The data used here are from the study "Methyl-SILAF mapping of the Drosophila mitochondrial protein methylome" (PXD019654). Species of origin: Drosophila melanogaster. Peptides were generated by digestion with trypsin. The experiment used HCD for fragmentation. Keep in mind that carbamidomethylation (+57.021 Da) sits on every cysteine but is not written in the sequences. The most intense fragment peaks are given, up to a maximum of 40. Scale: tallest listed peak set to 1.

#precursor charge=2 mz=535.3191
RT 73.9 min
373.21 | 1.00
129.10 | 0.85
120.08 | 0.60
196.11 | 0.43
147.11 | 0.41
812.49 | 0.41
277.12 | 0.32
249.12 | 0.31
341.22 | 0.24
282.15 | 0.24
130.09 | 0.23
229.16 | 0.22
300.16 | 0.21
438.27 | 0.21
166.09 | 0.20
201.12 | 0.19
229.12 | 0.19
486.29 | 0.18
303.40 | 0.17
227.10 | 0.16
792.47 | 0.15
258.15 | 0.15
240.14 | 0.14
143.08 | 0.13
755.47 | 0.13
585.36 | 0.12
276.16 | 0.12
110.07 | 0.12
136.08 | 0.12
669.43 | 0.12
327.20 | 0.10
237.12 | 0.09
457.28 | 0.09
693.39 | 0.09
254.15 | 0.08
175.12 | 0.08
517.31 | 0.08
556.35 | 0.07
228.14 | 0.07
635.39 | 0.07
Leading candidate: [+27.9949]-TKGGIVLPEK
Confidence: 0.85
Other possibilities: none
PTMs: formylation on the N-terminus
Theoretical neutral mass: 1068.6179 Da
Backbone bonds with an ion: 7 of 9
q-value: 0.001
Measured neutral mass: 1068.624 Da
Peak annotations:
ion	m/z
y3	373.21
y1-H2O	129.10
y1	147.11
y8	812.49
y1-NH3	130.09
y4	486.29
b2	258.15
b2-H2O	240.14
y7	755.47
y5	585.36
y2	276.16
internal-GGIV	327.20
internal-GGI	228.14